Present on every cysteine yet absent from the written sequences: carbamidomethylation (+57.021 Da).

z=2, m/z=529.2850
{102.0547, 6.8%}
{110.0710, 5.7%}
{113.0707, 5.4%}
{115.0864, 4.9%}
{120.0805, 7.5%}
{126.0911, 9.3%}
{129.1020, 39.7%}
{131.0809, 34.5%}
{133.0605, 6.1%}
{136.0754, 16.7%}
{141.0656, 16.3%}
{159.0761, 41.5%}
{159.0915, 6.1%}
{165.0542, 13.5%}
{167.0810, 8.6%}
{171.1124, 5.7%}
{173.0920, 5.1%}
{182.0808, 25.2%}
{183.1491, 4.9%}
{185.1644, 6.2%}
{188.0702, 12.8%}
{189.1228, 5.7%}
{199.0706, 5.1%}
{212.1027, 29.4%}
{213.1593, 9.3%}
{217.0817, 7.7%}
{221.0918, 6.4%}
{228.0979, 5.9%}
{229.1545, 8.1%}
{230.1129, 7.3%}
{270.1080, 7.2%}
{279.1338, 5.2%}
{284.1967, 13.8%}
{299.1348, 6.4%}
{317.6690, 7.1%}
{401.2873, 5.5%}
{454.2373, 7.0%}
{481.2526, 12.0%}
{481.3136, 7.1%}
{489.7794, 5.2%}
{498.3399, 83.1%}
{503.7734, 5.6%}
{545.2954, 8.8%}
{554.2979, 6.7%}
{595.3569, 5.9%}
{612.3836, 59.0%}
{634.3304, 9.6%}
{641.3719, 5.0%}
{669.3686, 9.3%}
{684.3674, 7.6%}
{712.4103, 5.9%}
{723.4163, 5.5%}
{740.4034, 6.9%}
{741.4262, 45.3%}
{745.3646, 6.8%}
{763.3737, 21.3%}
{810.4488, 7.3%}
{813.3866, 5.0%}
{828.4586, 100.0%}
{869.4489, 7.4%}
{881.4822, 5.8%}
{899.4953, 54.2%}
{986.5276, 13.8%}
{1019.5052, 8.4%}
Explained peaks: 401.2873 y3 +RLL, 498.3399 y4 +P, 612.3836 y5 +N, 741.4262 y6 +E, 828.4586 y7 +S, 899.4953 y8 +A, 986.5276 y9 +S, 159.0761 b2 +AS, 230.1129 b3 +A, 813.3866 b8, 481.3136 y4-NH3, 595.3569 y5-NH3, 723.4163 y6-H2O, 810.4488 y7-H2O, 881.4822 y8-H2O, 141.0656 b2-H2O, 212.1027 b3-H2O, 299.1348 b4-H2O, 131.0809 a2, 199.0706 int(SE-H2O), 217.0817 int(SE), 102.0547 imm E
Candidate sequences:
1) ASASENPRLL (99%)
Modifications: none | Chemical formula: C44H76N14O16 | Explained intensity: 59% | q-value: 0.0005 | Observed mass: 1056.555 Da

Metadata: Source organism: Caenorhabditis elegans. Recorded for this sample: strain: syp-4::ha(ie29); gfp::cosa-1(meIs8); genotype: HA-tagged SYP-4, GFP-tagged COSA-1; material: meiotic nuclei from germline; time: young adult (48 hours after L1); medium: peptone-enriched nematode growth medium with E. coli OP50; treatment: bait: anti-HA antibody (SYP-4::HA); extract: anti-HA immunoprecipitation, in-gel digestion. The protein sample was treated with chymotrypsin for digestion.